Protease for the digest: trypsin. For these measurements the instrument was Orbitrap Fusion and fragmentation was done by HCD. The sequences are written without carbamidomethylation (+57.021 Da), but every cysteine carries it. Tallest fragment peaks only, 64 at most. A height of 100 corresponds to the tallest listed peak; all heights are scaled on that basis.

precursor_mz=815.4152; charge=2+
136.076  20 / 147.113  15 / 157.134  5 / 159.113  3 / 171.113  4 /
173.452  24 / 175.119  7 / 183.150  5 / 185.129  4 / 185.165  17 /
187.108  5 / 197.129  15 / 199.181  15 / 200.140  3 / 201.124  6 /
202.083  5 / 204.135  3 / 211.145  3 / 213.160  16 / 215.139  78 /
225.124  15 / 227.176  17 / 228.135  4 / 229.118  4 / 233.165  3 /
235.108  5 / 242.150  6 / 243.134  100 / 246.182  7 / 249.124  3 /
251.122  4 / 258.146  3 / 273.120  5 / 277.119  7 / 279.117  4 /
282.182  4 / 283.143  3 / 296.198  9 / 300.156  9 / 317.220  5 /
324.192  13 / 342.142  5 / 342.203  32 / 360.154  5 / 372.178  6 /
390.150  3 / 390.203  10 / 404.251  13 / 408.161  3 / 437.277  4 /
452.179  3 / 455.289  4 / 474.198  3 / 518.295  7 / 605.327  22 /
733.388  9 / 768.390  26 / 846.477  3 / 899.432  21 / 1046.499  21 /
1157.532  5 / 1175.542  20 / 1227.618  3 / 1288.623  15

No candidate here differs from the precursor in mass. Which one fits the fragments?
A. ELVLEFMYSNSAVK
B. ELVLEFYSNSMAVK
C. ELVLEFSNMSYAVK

A. Matched b and y ions: 14 for A, 10 for B and 10 for C.

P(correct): 99%
Fragment ions: imm. Y at 136.08, y1 at 147.11, AV internal at 171.11, LV-CO internal at 185.17, SN internal at 202.08, LV internal at 213.16, a2 at 215.14, b2-H2O at 225.12, b2 at 243.13, y2 at 246.18, EF-CO internal at 249.12, FM-CO internal at 251.12, SAV internal at 258.15, NSA internal at 273.12, EF internal at 277.12, FM internal at 279.12, y3 at 317.22, b3-H2O at 324.19, b3 at 342.20, SNSA internal at 360.15, EFM-H2O internal at 390.15, LEF internal at 390.20, y4 at 404.25, EFM internal at 408.16, b4-H2O at 437.28, YSNS internal at 452.18, b4 at 455.29, y5 at 518.30, y6 at 605.33, y7 at 768.39, y8 at 899.43, y9 at 1046.50, y10-H2O at 1157.53, y10 at 1175.54, y11 at 1288.62